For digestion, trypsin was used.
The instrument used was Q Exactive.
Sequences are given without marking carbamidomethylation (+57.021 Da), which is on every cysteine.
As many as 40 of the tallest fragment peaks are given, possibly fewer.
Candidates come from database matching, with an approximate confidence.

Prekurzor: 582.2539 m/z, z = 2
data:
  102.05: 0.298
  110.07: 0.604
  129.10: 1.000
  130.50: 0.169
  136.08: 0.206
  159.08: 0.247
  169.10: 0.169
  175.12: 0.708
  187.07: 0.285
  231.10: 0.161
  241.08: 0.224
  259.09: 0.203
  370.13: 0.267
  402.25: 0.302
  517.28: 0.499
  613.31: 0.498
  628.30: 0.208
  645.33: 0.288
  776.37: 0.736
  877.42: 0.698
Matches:
1. EEEMQDLNR	0.99
Modifications: none
Molecular formula: C45H74N14O20S
Monoisotopic mass: 1162.4925 Da
Precursor mass error: +0.7 ppm
Bond coverage: 6 of 8
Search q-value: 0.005
Observed mass: 1162.493 Da
Assigned peaks: a1 at 102.05, y1 at 175.12, a2 at 231.10, b2-H2O at 241.08, b2 at 259.09, b3-H2O at 370.13, y3 at 402.25, y4 at 517.28, y5-NH3 at 628.30, y5 at 645.33, y6 at 776.37